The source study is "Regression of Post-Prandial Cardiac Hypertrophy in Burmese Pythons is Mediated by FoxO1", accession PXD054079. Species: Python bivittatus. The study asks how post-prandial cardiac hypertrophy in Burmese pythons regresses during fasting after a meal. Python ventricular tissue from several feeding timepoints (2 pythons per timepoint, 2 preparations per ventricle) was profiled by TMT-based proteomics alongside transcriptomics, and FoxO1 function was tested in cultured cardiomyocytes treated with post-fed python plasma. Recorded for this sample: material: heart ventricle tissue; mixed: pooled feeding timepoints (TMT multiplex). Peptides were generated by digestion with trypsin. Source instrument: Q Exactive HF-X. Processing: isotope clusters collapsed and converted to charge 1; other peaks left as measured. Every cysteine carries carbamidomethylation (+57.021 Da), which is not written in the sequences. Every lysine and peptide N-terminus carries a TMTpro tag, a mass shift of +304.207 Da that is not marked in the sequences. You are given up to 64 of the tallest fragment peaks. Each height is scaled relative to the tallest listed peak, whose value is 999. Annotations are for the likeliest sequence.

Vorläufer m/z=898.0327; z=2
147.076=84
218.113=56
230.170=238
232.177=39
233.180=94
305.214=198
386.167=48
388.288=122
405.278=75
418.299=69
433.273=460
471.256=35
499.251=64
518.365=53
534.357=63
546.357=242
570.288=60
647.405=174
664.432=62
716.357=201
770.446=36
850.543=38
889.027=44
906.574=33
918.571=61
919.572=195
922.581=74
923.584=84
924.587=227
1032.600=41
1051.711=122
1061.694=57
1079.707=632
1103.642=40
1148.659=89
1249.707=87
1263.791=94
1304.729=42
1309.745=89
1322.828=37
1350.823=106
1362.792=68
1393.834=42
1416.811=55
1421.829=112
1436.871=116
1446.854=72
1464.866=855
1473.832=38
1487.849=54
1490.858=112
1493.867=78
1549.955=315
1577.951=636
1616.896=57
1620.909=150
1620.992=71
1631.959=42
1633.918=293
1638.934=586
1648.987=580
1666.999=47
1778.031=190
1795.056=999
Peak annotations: y1+ = 147.076, y2+ = 218.113, y7+ = 716.357, y8+ = 1148.659, y9+ = 1249.707, y10+ = 1362.792, b1+ = 433.273, b2+ = 546.357, b3+ = 647.405, b4+ = 1079.707, b6+ = 1263.791, b7+ = 1350.823, b8+ = 1464.866, b9+ = 1577.951, b10+ = 1648.987, b4-H2O+ = 1061.694, b8-H2O+ = 1446.854, b10-NH3+ = 1631.959, a1+ = 405.278, a2+ = 518.365, a4+ = 1051.711, a7+ = 1322.828, a8+ = 1436.871, a9+ = 1549.955, a10+ = 1620.992, prec-H2O++ = 889.027, prec+ = 1795.056, internal PSSN = 386.167, internal PSSNL = 499.251, internal TK = 534.357, internal PSSNLA = 570.288, intact tag = 305.214
Proposed peptide: QITKPSSNLAQ (prob. 0.99)
Modifications: only the fixed ones
Molecular formula: C66[13C]14H137N17[15N]4O24
Monoisotopic mass: 1794.0496 Da
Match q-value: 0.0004
Protein's organism: Python bivittatus
Residues whose order the peaks leave open: P5-S6